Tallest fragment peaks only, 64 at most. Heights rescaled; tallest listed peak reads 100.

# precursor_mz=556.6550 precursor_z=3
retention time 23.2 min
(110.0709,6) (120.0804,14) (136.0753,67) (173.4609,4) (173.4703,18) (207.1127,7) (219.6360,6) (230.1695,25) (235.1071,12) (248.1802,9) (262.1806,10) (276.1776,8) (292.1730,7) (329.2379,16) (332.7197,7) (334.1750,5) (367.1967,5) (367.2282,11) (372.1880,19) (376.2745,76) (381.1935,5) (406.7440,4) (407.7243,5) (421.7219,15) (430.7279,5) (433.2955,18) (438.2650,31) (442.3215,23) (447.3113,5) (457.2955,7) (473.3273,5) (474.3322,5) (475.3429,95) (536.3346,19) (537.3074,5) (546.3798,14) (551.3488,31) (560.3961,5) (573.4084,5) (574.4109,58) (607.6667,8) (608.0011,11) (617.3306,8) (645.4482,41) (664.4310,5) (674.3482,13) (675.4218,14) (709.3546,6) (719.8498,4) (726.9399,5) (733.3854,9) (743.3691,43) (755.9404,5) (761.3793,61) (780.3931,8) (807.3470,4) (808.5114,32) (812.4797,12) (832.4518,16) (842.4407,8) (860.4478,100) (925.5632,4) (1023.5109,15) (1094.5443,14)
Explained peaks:
| m/z | ion |
|---|---|
| 136.08 | imm Y |
| 207.11 | internal-YA-CO |
| 230.17 | cleaved tag |
| 235.11 | internal-YA |
| 334.18 | internal-VYA |
| 376.27 | y1 |
| 457.30 | b3 |
| 475.34 | y2 |
| 574.41 | y3 |
| 617.33 | b4 |
| 645.45 | y4 |
| 674.35 | b5 |
| 733.39 | a6 |
| 743.37 | b6-H2O |
| 761.38 | b6 |
| 808.51 | y5 |
| 832.45 | a7 |
| 842.44 | b7-H2O |
| 860.45 | b7 |
| 1023.51 | b8 |
| 1094.54 | b9 |
Peptide call: [+229.1629]-GLGC[+57.0215]GSVYAVVK[+229.1629]
Confidence in the match: 0.99
PTMs: a TMT 6/10/11-plex tag on the N-terminus, carbamidomethylation on C4 and a TMT 6/10/11-plex tag on K12
Molecular formula: C69[13C]8H128N16[15N]2O20S
Mass error: -3.0 ppm
Matched intensity: 63%
Bonds covered: 9 of 11
Residues whose order the peaks leave open: G1-G3

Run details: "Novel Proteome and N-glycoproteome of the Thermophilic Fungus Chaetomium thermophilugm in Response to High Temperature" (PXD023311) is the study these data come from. The sample was taken from Thermochaetoides thermophila. The proteins had been digested by trypsin. Instrument and fragmentation method: Q Exactive Plus, HCD.